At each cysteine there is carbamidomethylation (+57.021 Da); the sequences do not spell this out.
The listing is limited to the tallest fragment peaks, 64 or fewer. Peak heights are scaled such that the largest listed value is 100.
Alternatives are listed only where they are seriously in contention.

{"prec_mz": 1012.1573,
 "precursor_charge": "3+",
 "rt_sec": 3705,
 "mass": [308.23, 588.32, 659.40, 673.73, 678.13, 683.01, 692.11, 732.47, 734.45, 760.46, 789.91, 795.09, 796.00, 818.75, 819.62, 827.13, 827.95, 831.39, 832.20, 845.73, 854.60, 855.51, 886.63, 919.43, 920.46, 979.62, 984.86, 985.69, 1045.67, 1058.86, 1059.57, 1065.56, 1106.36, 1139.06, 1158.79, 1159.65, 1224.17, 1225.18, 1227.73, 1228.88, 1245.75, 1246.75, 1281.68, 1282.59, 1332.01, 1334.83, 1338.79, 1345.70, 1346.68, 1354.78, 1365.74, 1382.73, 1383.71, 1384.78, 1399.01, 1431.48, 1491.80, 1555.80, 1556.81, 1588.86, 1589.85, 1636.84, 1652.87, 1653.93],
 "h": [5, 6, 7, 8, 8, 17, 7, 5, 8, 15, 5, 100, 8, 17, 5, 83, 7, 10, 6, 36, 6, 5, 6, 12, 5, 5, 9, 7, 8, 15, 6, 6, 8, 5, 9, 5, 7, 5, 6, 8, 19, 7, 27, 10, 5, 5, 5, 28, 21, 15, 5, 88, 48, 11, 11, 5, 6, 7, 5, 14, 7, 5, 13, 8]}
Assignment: RINFQTPGMLSHPPIPITDMAEHM(+15.99)ER
Probability correct: 85%
Other possibilities: none
Formula: C131H208N38O39S3
Precursor mass error: -4.0 ppm
Intensity explained: 56%
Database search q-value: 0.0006
Measured neutral mass: 3033.450 Da
Order not shown by the fragments: R1-Q5, P7-M9, P14-I15, P16-D19, M20-E22, H23-R26
Labelled peaks: 588.32: y4, 659.40: b5, 683.01: b12-H2O²⁺, 692.11: b12²⁺, 760.46: b6, 827.13: y14²⁺, 845.73: b15²⁺, 919.43: y7, 920.46: y7 M+1, 1045.67: b9, 1058.86: b19²⁺, 1158.79: b10, 1224.17: b22²⁺, 1227.73: b11-H2O, 1245.75: b11, 1246.75: b11 M+1, 1345.70: y11, 1346.68: y11 M+1, 1354.78: a12, 1365.74: b12-NH3, 1382.73: b12, 1383.71: b12 M+1, 1555.80: y13, 1556.81: y13 M+1, 1652.87: y14, 1653.93: y14 M+1

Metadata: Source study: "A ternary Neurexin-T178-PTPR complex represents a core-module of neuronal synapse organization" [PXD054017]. Species listed for the study: Mus musculus and Rattus norvegicus. Experimental condition: material: brain membrane fraction; treatment: affinity purification with anti-PTPRS; method: Orbitrap Elite, CID top10. The protein sample was treated with trypsin for digestion. Spectra were acquired by CID fragmentation. Expect fragment mass errors of up to 0.5 m/z.